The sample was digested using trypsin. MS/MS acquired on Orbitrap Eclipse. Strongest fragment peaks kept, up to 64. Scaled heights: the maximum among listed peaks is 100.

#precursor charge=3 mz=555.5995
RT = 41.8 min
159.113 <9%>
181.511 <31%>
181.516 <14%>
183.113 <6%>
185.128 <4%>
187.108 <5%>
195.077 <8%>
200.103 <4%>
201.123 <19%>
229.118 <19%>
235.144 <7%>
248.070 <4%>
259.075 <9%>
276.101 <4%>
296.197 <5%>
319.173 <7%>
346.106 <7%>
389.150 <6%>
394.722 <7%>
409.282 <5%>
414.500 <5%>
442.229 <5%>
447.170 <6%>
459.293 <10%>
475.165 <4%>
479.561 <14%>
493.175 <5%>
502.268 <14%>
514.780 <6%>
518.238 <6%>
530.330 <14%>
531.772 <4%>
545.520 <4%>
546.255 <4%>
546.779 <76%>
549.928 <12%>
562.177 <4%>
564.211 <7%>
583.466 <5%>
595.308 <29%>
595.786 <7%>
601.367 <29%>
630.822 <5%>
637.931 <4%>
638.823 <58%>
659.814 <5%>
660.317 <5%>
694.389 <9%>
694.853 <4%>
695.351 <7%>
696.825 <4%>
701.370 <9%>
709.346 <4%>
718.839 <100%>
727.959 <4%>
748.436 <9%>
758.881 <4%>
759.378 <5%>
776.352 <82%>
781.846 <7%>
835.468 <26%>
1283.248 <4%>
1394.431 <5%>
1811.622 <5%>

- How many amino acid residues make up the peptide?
  The peptide has 14 residues.

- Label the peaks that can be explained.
  y3 +SGR 319.173
y7²⁺ 394.722
y9²⁺ +NT 502.268
y10²⁺ +W 595.308
y11²⁺ +S 638.823
y12²⁺ +C(+57.02) 718.839
y12³⁺ 479.561
y13²⁺ +D 776.352
b2 +LD 229.118
b3 +C(+57.02) 389.150
a2 201.123
precursor-NH3³⁺ 549.928
int C(+57.02)S 248.070

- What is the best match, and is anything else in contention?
  LDC(+57.02)SWNTLRAESGR [0.99]